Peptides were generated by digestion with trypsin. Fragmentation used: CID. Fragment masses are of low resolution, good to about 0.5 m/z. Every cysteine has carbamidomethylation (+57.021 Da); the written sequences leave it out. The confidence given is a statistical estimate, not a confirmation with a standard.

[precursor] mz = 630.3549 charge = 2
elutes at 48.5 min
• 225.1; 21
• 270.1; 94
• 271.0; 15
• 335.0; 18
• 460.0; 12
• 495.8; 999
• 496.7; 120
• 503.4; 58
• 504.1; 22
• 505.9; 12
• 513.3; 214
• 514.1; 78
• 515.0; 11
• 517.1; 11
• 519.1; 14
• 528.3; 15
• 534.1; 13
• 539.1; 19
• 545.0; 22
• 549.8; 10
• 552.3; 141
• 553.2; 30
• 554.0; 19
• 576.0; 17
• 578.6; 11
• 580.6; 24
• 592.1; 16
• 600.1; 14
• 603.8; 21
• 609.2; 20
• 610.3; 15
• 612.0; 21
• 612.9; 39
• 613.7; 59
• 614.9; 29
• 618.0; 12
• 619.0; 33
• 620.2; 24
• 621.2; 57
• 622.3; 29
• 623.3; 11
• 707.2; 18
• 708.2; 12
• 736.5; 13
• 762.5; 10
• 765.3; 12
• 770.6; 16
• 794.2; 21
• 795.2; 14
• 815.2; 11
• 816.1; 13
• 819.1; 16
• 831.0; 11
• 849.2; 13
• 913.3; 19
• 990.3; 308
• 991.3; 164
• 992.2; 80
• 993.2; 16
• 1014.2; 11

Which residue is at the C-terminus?
It is lysine (K).

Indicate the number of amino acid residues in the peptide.
12 residues.

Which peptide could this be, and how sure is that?
1. GVIPVSSCLTVK, probability 99%

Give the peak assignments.
270.1: b3 | 495.8: y9 2+ | 552.3: y10 2+ | 553.2: b6 | 620.2: y5 | 621.2: p-H2O 2+ | 794.2: y7 | 795.2: y7 13C | 990.3: y9 | 991.3: y9 13C

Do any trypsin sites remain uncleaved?
Zero missed sites.

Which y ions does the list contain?
y5, y7, y9 and y10.

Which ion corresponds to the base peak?
Ion y9 2+ is the peak at m/z 495.8: the last 9 residues (PVSSCLTVK), charge 2+.

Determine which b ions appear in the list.
b3 and b6.